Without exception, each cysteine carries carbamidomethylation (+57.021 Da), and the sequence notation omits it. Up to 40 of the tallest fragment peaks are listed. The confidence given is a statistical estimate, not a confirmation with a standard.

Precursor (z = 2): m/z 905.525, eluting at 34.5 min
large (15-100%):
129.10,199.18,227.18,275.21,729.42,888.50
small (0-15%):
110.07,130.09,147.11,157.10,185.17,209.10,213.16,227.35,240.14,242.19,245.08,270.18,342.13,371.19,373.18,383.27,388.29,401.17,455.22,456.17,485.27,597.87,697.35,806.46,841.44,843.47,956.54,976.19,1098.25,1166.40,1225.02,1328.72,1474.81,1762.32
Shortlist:
- LLVGVDEKLNPEDIKK - 90%
Molecular formula: C81H140N20O26
Bond coverage: 9 of 15
Protein: ATP-citrate synthase (ACLY, P53396)
Location: 152-167
Organism: Homo sapiens
Order taken from the database: V3-G4, D6-K8, P11-D13
Fragment ions: {"y1-H2O+": 129.10, "y1-NH3+": 130.09, "y1+": 147.11, "internal VG": 157.10, "internal LV-CO": 185.17, "a2+": 199.18, "internal LV": 213.16, "b2+": 227.18, "internal KL": 242.19, "internal DE": 245.08, "internal LVG": 270.18, "y2+": 275.21, "internal PED": 342.13, "internal VGVD": 371.19, "b4+": 383.27, "y3+": 388.29, "internal GVDE": 401.17, "internal PEDI": 455.22, "internal NPED": 456.17, "internal EKLN": 485.27, "y6+": 729.42, "y7+": 843.47, "y8+": 956.54, "y11+": 1328.72}

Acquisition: The sample material stems from Homo sapiens. Experimental condition: clinical group: histologically normal; time: adult; material: B cells; extract: basic reversed-phase peptide fractionation; method: basic reversed-phase fractionation, LTQ Orbitrap Velos; fraction: 24. The protease used was trypsin. Fragment ions were generated by HCD.